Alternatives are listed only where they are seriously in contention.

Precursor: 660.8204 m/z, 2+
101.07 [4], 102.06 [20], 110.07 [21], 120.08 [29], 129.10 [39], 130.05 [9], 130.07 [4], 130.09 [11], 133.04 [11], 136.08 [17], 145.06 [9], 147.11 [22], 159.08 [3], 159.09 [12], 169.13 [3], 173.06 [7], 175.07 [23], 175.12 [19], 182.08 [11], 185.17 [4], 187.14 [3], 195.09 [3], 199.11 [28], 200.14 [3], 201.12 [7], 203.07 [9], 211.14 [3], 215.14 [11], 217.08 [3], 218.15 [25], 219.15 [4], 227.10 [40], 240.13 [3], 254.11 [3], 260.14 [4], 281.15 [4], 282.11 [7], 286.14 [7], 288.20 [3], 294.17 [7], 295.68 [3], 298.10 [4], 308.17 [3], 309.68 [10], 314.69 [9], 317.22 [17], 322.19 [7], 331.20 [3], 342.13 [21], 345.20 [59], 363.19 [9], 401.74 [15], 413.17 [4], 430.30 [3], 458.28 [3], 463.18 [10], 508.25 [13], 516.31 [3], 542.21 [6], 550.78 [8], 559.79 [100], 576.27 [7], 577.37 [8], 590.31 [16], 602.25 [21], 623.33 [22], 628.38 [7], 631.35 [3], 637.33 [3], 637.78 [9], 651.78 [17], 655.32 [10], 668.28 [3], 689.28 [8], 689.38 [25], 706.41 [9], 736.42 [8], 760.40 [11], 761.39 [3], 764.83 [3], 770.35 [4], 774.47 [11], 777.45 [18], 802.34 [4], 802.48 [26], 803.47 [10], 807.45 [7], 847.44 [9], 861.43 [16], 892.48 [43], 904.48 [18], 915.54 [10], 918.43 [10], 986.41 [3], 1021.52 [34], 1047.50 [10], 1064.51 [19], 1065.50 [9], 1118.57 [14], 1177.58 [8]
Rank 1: DSPEDAEFIVAK (99%)
Mods: none; Formula: C58H89N13O22; Precursor neutral mass: 1319.626 Da
Ion assignments:
- imm. E, 102.06
- imm. F, 120.08
- y1-H2O, 129.10
- y1-NH3, 130.09
- y1, 147.11
- a2, 175.07
- y2-H2O, 200.14
- y2-NH3, 201.12
- b2, 203.07
- y2, 218.15
- y2 13C, 219.15
- b3-H2O, 282.11
- y3, 317.22
- PED internal, 342.13
- y6-NH3++, 345.20
- PEDA internal, 413.17
- y4, 430.30
- DAEF internal, 463.18
- PEDAE internal, 542.21
- y10-H2O++, 550.78
- y10++, 559.79
- y5, 577.37
- PEDAEF internal, 689.28
- y6-NH3, 689.38
- y6, 706.41
- y7, 777.45
- y8, 892.48
- b9-H2O, 986.41
- y9, 1021.52
- y10, 1118.57

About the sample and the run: The sample is from Homo sapiens. The sample: run type: fraction series; strain: Hep3B; material: cells; health: hepatocellular carcinoma; method: Q Exactive, data-dependent LC-MS/MS; fraction: fraction 16. The method of fragmentation was HCD.